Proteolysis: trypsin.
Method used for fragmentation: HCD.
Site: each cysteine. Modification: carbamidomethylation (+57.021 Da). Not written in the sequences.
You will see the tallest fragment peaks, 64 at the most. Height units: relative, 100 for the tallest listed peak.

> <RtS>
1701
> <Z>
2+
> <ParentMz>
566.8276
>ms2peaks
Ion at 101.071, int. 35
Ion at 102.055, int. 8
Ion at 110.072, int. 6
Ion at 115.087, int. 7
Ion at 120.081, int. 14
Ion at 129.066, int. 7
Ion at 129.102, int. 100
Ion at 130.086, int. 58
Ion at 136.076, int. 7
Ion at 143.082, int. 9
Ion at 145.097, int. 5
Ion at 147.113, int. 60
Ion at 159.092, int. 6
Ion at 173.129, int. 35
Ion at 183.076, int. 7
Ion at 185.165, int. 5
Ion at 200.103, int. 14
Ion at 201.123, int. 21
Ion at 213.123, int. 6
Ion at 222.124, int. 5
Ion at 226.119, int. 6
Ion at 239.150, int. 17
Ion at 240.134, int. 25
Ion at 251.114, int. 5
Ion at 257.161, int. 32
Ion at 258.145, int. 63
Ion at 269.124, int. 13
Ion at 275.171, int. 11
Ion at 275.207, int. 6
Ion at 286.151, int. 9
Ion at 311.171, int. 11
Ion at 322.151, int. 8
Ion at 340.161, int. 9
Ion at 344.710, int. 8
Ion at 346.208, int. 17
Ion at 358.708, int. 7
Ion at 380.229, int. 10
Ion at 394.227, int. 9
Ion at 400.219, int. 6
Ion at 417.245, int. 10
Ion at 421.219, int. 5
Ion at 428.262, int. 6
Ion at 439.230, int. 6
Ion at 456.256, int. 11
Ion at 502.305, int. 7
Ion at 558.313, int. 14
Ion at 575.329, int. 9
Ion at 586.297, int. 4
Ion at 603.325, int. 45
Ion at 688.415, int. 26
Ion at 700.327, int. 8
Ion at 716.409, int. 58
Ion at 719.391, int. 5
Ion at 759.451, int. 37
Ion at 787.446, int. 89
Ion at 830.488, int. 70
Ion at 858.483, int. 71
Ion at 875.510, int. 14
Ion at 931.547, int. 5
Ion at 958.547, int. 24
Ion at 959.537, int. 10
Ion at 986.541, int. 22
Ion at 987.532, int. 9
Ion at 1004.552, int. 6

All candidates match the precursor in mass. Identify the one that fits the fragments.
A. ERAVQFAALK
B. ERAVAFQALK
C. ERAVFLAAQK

It is C, ERAVFLAAQK. Matches (b and y ions) = 6 for A, 5 for B and 14 for C.

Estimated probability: 99%
Peak assignments:
101.071 → Imm-Q
102.055 → a1
115.087 → AA-CO internal
120.081 → Imm-F
129.102 → y1-H2O
130.086 → y1-NH3
143.082 → AA internal
147.113 → y1
200.103 → AQ internal
257.161 → y2-H2O
258.145 → y2-NH3
269.124 → b2-NH3
275.171 → y2
286.151 → b2
340.161 → b3-NH3
346.208 → y3
358.708 → b6²⁺
394.227 → b7²⁺
400.219 → y4-NH3
417.245 → y4
428.262 → a4
439.230 → b4-NH3
456.256 → b4
502.305 → y9²⁺
558.313 → parent-NH3²⁺
575.329 → a5
586.297 → b5-NH3
603.325 → b5
688.415 → a6
716.409 → b6
759.451 → a7
787.446 → b7
830.488 → a8
858.483 → b8
958.547 → a9
986.541 → b9